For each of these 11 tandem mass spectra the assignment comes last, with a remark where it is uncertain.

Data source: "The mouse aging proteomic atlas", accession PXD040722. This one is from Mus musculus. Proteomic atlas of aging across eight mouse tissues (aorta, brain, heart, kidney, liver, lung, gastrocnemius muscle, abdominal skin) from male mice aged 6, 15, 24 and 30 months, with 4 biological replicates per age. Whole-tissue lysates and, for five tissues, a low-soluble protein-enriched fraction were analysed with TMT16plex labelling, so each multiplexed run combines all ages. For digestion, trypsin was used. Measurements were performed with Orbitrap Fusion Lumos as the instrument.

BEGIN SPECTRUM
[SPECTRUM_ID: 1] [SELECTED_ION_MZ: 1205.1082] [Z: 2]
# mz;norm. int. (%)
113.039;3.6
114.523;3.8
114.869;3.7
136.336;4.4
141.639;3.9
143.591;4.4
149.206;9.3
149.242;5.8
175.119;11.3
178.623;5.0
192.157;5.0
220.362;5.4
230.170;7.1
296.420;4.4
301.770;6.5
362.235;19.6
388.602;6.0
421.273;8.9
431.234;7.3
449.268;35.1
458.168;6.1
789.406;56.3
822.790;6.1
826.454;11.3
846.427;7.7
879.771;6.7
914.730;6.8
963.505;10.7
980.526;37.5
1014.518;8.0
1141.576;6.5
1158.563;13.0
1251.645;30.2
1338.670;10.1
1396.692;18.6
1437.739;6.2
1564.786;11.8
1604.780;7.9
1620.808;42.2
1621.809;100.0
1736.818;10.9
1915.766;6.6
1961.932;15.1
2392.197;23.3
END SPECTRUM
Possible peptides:
1. (tmtpro)-GSPGADGPAGSP(ox)GTPGPQGIAGQR (0.40)
Identified fragments: 789.406 (b6), 1620.808 (y18), 980.526 (y10), 449.268 (b2), 1251.645 (y13), 362.235 (b1), 1961.932 (b20-NH3), 1158.563 (b11), 175.119 (y1), 826.454 (y8), 963.505 (y10-NH3), 1338.670 (y14), 421.273 (a2), 1014.518 (b9), 846.427 (b7), 431.234 (y4)

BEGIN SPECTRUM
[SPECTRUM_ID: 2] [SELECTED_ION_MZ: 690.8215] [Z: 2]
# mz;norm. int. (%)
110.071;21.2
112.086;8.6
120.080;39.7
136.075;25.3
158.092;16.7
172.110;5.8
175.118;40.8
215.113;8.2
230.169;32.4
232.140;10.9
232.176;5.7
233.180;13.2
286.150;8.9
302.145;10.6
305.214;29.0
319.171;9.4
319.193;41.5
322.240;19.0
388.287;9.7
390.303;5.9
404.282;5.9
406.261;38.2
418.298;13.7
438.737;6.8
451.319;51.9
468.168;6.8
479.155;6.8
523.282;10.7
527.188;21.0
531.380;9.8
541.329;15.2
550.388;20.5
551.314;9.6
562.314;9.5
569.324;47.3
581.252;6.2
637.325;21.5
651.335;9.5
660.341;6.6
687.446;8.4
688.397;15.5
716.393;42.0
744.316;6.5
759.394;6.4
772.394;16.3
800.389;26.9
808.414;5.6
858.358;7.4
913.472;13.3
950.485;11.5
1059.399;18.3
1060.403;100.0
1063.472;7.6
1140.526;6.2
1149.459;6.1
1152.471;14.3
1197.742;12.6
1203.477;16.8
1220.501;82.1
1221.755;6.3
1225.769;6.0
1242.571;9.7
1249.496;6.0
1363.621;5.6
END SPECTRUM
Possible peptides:
1. [+304.2071]-W[+31.9898]NYLC[+45.9877]SGR (0.40)
Identified fragments: 175.118 (y1), 305.214 (cleaved tag), 800.389 (b3), 136.075 (imm(Y)), 637.325 (b2), 158.092 (y1-NH3), 772.394 (a3), 913.472 (b4), 232.140 (y2), 523.282 (b1), 302.145 (y3-NH3), 319.171 (y3), 112.086 (imm(R-NH3)), 215.113 (y2-NH3), 858.358 (y7), 468.168 (y4), 744.316 (y6), 581.252 (y5)

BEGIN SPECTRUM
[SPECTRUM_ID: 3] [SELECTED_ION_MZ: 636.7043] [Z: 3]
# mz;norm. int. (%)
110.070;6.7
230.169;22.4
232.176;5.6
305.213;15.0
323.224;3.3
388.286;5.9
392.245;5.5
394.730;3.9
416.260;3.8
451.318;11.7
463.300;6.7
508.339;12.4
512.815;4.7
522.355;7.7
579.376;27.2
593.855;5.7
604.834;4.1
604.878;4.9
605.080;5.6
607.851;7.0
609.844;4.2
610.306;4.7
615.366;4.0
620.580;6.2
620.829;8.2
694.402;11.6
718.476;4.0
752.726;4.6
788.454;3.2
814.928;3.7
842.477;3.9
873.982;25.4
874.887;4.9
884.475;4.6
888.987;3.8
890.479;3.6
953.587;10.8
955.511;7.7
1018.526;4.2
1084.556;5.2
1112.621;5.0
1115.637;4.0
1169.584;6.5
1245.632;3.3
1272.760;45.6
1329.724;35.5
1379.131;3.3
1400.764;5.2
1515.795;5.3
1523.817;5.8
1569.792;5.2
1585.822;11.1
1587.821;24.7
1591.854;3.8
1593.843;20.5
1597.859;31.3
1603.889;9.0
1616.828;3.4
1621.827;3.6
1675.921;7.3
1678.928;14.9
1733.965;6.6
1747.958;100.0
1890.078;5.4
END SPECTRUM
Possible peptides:
1. (tmtpro)-SK(tmtpro)EAW(kyn)DAGK(tmtpro) (0.90)
Identified fragments: 1329.724 (b6), 579.376 (y3), 305.213 (cleaved tag), 508.339 (y2), 451.318 (y1), 694.402 (y4), 953.587 (b3), 955.511 (y6), 607.851 (b5²⁺), 392.245 (b1), 1084.556 (y7), 1400.764 (b7), 512.815 (b4²⁺), 884.475 (y5)

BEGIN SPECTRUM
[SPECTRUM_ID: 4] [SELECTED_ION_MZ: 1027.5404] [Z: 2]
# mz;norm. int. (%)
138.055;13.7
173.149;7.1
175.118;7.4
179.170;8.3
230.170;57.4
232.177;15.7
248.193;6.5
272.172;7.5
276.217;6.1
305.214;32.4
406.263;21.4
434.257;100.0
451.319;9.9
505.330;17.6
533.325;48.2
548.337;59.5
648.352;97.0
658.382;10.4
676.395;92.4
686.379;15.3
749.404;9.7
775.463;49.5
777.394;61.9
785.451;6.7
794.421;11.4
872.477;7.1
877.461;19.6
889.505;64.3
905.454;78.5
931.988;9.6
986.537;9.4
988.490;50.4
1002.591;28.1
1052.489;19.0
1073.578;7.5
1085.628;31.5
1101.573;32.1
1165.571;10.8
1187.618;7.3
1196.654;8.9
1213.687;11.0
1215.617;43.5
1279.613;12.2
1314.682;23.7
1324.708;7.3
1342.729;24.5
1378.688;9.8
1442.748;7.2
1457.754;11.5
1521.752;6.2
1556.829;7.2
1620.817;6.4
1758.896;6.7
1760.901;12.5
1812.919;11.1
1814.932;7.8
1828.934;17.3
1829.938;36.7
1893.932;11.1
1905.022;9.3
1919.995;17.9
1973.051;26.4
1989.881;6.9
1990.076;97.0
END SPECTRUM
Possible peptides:
1. (tmtpro)-EVDEQM(ox)LNVQN(-nh3)K(tmtpro) (0.75)
Identified fragments: 434.257 (b1), 648.352 (b3), 676.395 (y3), 905.454 (b5), 889.505 (y5), 777.394 (b4), 548.337 (y2), 988.490 (b6-CH4SO), 775.463 (y4), 533.325 (b2), 1215.617 (b8-CH4SO), 305.214 (cleaved tag), 1101.573 (b7-CH4SO), 1085.628 (y7-CH4SO), 1002.591 (y6), 1342.729 (y9-CH4SO), 1314.682 (b9-CH4SO), 406.263 (a1), 877.461 (a5), 1052.489 (b6), 505.330 (a2), 1279.613 (b8), 1457.754 (y10-CH4SO), 1213.687 (y8-CH4SO), 1165.571 (b7), 658.382 (y3-H2O), 451.319 (y1), 1378.688 (b9), 749.404 (a4), 1556.829 (y11-CH4SO), 1442.748 (b10-CH4SO), 872.477 (y5-NH3), 1620.817 (y11), 1521.752 (y10)

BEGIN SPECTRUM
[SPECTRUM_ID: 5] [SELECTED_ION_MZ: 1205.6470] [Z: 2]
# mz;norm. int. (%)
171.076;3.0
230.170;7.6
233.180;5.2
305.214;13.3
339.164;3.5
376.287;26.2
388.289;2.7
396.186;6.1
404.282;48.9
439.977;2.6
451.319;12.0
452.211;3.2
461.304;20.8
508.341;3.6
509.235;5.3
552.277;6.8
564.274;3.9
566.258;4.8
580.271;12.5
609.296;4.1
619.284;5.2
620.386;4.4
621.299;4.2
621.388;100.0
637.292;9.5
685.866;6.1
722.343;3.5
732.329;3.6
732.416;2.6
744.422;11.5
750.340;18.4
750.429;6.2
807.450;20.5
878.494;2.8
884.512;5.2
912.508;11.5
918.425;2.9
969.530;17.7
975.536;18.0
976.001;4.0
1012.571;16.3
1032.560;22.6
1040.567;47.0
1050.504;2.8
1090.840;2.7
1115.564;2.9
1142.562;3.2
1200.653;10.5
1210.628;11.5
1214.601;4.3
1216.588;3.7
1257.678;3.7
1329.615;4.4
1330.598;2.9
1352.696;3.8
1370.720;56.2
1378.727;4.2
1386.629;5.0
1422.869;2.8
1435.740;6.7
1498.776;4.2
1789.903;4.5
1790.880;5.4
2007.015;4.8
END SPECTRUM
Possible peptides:
1. (tmtpro)-VGP(ox)P(ox)GPAGAP(ox)GPAGPAGEP(ox)GK(tmtpro) (0.70)
Identified fragments: 621.388 (y3), 1370.720 (y12), 404.282 (b1), 1040.567 (b9), 376.287 (a1), 1032.560 (y8), 461.304 (b2), 807.450 (y5), 975.536 (y7), 969.530 (b8), 1012.571 (a9), 305.214 (cleaved tag), 451.319 (y1), 744.422 (b5), 912.508 (b7), 1210.628 (b11), 1200.653 (y10), 1435.740 (b14), 750.429 (y4), 685.866 (y12²⁺), 396.186 (int. P(ox)GPAG), 509.235 (int. P(ox)P(ox)GPAG), 884.512 (a7), 2007.015 (y20), 1789.903 (b18), 1498.776 (y14), 1378.727 (b13), 1352.696 (y12-H2O), 1257.678 (y11), 508.341 (y2), 339.164 (int. P(ox)GPA), 452.211 (int. P(ox)P(ox)GPA), 171.076 (int. GP(ox)), 878.494 (y6), 732.416 (y4-H2O)

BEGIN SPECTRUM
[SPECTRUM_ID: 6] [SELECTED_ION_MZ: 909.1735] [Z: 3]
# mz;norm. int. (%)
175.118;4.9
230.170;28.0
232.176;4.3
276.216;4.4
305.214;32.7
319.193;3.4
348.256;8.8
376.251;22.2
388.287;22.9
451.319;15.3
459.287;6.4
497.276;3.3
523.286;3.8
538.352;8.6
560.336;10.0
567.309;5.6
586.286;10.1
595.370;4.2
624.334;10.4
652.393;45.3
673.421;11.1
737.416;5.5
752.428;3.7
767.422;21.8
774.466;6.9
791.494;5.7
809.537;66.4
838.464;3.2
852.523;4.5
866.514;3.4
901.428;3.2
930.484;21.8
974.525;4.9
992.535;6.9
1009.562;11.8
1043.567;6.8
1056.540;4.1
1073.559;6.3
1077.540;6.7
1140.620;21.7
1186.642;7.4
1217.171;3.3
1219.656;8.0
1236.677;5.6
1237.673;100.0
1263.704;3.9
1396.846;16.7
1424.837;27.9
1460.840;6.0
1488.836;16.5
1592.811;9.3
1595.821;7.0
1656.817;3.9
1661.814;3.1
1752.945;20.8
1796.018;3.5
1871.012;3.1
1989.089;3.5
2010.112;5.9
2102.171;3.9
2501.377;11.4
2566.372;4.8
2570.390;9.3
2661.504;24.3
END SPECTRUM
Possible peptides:
1. (tmtpro)-AM(ox)TITW(diox)K(tmtpro)PPLYDGGSK(tmtpro) (0.90)
Identified fragments: 1237.673 (y9), 652.393 (y4), 305.214 (cleaved tag), 1424.837 (b7-CH4SO), 376.251 (b1), 930.484 (y6), 767.422 (y5), 1140.620 (y8), 1488.836 (b7), 451.319 (y1), 673.421 (b4-CH4SO), 624.334 (b3), 586.286 (int. PPLYD), 560.336 (b3-CH4SO), 348.256 (a1), 538.352 (y2), 1219.656 (y9-H2O), 992.535 (b6-CH4SO), 774.466 (b5-CH4SO), 1043.567 (y7), 459.287 (b2-CH4SO), 1460.840 (a7), 2010.112 (b12-CH4SO), 737.416 (b4), 595.370 (y3), 1056.540 (b6), 2102.171 (y13), 523.286 (b2), 752.428 (int. TW(diox)K(tmtpro)), 1989.089 (y12), 1796.018 (b10), 838.464 (b5), 1871.012 (y11-NH3)

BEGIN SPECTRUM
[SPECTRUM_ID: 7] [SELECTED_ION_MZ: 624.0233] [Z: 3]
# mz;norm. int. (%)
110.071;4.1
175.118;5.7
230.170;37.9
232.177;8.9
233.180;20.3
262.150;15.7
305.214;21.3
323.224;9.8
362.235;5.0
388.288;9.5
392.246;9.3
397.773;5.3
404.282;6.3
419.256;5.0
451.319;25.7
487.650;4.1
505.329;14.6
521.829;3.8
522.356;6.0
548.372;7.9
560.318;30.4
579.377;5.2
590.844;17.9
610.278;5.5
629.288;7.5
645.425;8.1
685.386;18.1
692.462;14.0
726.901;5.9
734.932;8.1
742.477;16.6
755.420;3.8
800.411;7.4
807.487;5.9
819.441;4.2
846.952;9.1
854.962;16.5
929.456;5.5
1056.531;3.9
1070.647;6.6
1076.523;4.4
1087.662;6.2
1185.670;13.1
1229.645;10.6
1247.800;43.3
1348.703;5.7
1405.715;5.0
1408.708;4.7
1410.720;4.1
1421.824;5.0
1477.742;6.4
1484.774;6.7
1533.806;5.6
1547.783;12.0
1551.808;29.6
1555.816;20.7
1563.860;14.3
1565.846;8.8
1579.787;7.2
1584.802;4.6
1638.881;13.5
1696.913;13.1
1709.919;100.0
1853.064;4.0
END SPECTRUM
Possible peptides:
1. (tmtpro)-GK(tmtpro)FEDM(diox)AK(tmtpro) (0.90)
Identified fragments: 451.319 (y1), 305.214 (cleaved tag), 685.386 (y3), 505.329 (y2-NH3), 1185.670 (b5), 800.411 (y4), 1070.647 (b4), 522.356 (y2), 1348.703 (b6), 929.456 (y5), 397.773 (b2²⁺), 362.235 (b1), 1076.523 (y6)

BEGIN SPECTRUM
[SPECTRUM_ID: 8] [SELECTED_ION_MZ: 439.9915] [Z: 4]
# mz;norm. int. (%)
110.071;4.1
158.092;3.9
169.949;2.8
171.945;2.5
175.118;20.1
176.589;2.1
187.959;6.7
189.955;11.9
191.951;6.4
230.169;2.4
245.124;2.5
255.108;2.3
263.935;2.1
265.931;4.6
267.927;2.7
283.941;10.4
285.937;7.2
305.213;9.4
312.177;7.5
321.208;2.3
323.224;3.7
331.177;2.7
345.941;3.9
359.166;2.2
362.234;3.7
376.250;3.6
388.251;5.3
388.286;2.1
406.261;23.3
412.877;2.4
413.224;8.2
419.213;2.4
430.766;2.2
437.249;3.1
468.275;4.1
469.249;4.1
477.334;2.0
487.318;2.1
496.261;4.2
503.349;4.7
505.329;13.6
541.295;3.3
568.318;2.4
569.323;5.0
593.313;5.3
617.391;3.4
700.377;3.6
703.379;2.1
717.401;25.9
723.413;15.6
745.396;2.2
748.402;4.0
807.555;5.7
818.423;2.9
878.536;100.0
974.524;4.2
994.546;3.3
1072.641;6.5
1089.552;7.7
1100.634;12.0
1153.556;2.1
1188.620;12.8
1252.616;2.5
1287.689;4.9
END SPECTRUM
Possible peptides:
1. (tmtpro)-TVVDRPQPM(ox)THR (0.85)
2. (tmtpro)-TVVDRPQP(ox)MTHR (0.15)
Identified fragments (top candidate): 406.261 (b1), 175.118 (y1), 505.329 (b2), 1188.620 (y10-CH4SO), 1100.634 (b7), 305.213 (cleaved tag), 413.224 (y3), 1089.552 (y9-CH4SO), 312.177 (y2), 1072.641 (a7), 593.313 (y5-CH4SO), 1287.689 (y11-CH4SO), 496.261 (y4-CH4SO), 974.524 (y8-CH4SO), 110.071 (imm(H)), 158.092 (y1-NH3), 818.423 (y7-CH4SO), 1252.616 (y10), 1153.556 (y9), 487.318 (b2-H2O), 477.334 (a2)

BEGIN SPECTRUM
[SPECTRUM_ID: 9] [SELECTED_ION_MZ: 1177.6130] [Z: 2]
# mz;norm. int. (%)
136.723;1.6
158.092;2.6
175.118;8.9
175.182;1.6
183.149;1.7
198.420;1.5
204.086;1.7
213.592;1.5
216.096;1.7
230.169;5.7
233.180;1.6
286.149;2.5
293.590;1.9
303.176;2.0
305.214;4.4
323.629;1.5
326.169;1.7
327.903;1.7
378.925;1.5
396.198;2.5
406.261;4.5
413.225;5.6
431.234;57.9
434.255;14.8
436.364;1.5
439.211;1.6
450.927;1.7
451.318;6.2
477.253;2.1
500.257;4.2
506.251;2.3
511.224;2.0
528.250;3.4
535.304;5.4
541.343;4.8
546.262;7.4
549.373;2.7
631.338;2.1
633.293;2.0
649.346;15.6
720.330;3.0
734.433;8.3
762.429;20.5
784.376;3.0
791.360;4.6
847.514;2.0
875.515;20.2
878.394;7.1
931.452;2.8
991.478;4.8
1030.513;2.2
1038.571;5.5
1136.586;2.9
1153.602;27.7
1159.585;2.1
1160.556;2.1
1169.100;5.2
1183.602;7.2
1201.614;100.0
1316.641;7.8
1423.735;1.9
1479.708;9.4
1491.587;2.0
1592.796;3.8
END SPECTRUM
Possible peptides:
1. (tmtpro)-ETNLLYDPLLSASSN(deam)QQR (0.99)
Identified fragments: 1201.614 (y11), 431.234 (y3), 1153.602 (b7), 762.429 (b4), 875.515 (b5), 649.346 (b3), 434.255 (b1), 1479.708 (y13), 175.118 (y1), 734.433 (a4), 1316.641 (y12), 546.262 (y4), 1183.602 (y11-H2O), 878.394 (y8), 413.225 (y3-H2O), 1038.571 (b6), 535.304 (b2), 1169.100 (p-NH3²⁺), 991.478 (y9), 791.360 (y7), 406.261 (a1), 305.214 (cleaved tag), 1592.796 (y14), 528.250 (y4-H2O), 720.330 (y6), 1136.586 (b7-NH3), 158.092 (y1-NH3), 286.149 (y2-NH3), 631.338 (b3-H2O), 303.176 (y2), 847.514 (a5), 633.293 (y5), 326.169 (int. DPL), 216.096 (int. TN)

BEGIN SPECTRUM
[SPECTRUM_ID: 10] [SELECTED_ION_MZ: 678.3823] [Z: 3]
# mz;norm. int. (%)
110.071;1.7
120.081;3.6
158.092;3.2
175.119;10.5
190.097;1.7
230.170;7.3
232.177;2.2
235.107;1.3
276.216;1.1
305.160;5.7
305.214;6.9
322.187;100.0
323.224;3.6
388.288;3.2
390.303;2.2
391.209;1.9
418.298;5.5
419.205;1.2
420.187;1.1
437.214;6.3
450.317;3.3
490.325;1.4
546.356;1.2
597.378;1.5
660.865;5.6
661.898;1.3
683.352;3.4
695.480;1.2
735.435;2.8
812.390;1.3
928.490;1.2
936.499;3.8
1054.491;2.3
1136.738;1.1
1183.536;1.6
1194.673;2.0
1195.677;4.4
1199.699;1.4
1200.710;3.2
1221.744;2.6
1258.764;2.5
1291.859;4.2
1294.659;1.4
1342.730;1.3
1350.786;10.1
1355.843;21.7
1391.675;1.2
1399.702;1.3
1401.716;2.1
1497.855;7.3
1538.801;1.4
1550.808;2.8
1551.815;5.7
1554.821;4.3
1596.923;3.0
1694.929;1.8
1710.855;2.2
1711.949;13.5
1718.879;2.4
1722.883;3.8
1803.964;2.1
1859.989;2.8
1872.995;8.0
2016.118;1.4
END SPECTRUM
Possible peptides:
1. (tmtpro)-LK(tmtpro)ENQEFVN(deam)FR (0.99)
Identified fragments: 322.187 (y2), 1711.949 (b9), 175.119 (y1), 1350.786 (b6), 1497.855 (b7), 305.214 (cleaved tag), 437.214 (y3), 305.160 (y2-NH3), 418.298 (b1), 120.081 (imm(F)), 683.352 (y5), 158.092 (y1-NH3), 1596.923 (b8), 1221.744 (b5), 1054.491 (y8), 390.303 (a1), 1694.929 (b9-NH3), 1183.536 (y9), 490.325 (b3²⁺), 812.390 (y6), 419.205 (y3-H2O), 420.187 (y3-NH3)

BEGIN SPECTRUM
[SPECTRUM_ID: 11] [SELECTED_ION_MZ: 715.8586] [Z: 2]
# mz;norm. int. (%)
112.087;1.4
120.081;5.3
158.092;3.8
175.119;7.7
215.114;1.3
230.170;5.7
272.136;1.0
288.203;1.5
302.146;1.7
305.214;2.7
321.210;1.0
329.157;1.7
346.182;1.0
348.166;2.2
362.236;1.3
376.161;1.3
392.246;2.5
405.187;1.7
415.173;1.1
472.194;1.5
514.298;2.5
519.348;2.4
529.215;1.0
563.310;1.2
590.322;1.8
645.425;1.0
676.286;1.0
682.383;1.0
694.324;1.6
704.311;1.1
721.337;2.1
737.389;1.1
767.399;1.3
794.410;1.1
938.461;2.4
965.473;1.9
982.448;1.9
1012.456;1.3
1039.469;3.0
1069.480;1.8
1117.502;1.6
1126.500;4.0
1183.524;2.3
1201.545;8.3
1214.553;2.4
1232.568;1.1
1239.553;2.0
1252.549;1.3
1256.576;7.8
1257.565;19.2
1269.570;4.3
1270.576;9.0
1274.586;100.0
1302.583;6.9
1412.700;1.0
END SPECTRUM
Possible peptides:
1. (tmtpro)-GGGGGFGGGGFGSR (0.95)
Identified fragments: 175.119 (y1), 120.081 (imm(F)), 158.092 (y1-NH3), 305.214 (cleaved tag), 965.473 (b10), 1069.480 (y13), 590.322 (b5), 302.146 (y3-NH3), 694.324 (y8), 112.087 (imm(R-NH3)), 362.236 (b1), 1012.456 (y12), 794.410 (b7), 737.389 (b6)